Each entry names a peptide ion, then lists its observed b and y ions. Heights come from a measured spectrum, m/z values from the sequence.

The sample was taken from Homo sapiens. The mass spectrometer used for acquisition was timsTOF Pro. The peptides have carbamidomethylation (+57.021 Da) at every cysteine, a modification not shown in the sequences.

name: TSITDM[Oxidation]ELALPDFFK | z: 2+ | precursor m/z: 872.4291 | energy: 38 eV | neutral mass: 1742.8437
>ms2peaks
294.181	100 [y2];
403.219	57 [b4];
441.250	31 [y3];
653.329	69 [y5];
766.413	54 [y6];
794.324	91 [b7];
837.451	46 [y7];
907.408	41 [b8];
950.535	60 [y8];
978.445	39 [b9];
1091.529	70 [b10];
1341.640	17 [y11]

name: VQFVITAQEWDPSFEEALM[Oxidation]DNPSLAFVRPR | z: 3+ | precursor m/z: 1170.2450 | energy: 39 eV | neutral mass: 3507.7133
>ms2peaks
375.203	77 [b3];
428.273	100 [y3];
474.271	62 [b4];
587.355	71 [b5];
688.403	57 [b6];
866.446	82 [y15^2];
1016.541	68 [b9];
1317.647	21 [b11];
1411.166	94 [y24^2];
1518.232	77 [y26^2]

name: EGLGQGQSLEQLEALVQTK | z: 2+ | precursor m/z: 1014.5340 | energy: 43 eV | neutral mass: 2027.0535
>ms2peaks
376.219	86 [y3];
475.287	100 [y4];
485.235	38 [b5];
659.409	48 [y6];
670.315	63 [b7];
757.348	50 [b8];
788.451	94 [y7];
901.535	58 [y8];
1029.594	75 [y9];
1158.636	38 [y10];
1543.833	47 [y14]

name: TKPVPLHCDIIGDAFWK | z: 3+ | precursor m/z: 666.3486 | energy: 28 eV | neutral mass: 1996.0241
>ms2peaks
230.150	61 [b2];
387.237	17 [b7^2];
426.271	29 [b4];
480.261	52 [y3];
551.298	74 [y4];
581.308	74 [b10^2];
637.850	95 [b11^2];
666.325	24 [y5];
666.361	70 [b12^2];
723.346	44 [y6];
759.393	19 [b14^2];
773.467	31 [b7];
786.387	25 [y13^2];
832.927	17 [b15^2];
836.430	8 [y7];
884.448	100 [y15^2];
949.514	7 [y8];
1064.541	71 [y9];
1224.572	35 [y10]

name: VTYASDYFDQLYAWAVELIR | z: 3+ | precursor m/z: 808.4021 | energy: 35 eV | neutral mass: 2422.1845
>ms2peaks
629.398	100 [y5];
637.283	25 [b6];
700.435	53 [y6];
886.515	87 [y7];
957.552	72 [y8]

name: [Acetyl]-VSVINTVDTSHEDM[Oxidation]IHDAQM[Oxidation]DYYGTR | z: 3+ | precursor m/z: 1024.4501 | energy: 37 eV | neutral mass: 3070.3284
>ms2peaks
441.271	50 [b4];
496.251	15 [y4];
656.361	100 [b6];
659.315	92 [y5];
686.783	93 [y11^2];
774.342	50 [y6];
921.377	16 [y7];
938.877	98 [y15^2];
1049.436	26 [y8];
1120.473	63 [y9];
1158.960	76 [y19^2];
1195.595	23 [b11];
1208.495	41 [y20^2];
1259.018	30 [y21^2];
1316.040	73 [y22^2]

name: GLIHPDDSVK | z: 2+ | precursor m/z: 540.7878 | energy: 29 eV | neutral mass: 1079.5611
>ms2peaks
246.181	26 [y2];
333.213	32 [y3];
421.256	75 [b4];
448.240	20 [y4];
563.267	30 [y5];
633.336	17 [b6];
660.320	100 [y6];
748.362	40 [b7];
797.379	23 [y7];
835.394	19 [b8];
910.463	28 [y8]

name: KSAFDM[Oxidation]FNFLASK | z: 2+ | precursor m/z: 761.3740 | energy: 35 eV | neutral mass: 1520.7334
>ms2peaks
234.145	71 [y2];
305.182	100 [y3];
418.266	64 [y4];
843.371	43 [b7];
1104.482	44 [b9];
1217.566	44 [b10]

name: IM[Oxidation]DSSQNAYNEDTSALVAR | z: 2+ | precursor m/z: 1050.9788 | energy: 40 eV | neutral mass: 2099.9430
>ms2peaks
345.224	89 [y3];
529.346	62 [y5];
616.378	100 [y6];
678.276	90 [b6];
717.425	61 [y7];
792.319	57 [b7]

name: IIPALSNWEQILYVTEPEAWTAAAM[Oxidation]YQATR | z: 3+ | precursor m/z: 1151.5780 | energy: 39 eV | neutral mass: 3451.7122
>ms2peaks
276.167	61 [y2];
347.204	71 [y3];
475.262	34 [y4];
508.349	46 [b5];
595.381	45 [b6];
638.326	76 [y5];
709.424	59 [b7];
785.361	58 [y6];
791.870	69 [y14^2];
856.391	100 [y15^2];
856.398	63 [y7];
895.504	32 [b8];
906.915	61 [y16^2];
927.435	60 [y8];
998.472	53 [y9];
1037.981	56 [y18^2];
1099.520	43 [y10];
1152.605	21 [b10];
1265.689	53 [b11];
1285.599	40 [y11];
1356.636	30 [y12];
1582.732	7 [y14];
1640.905	81 [b14]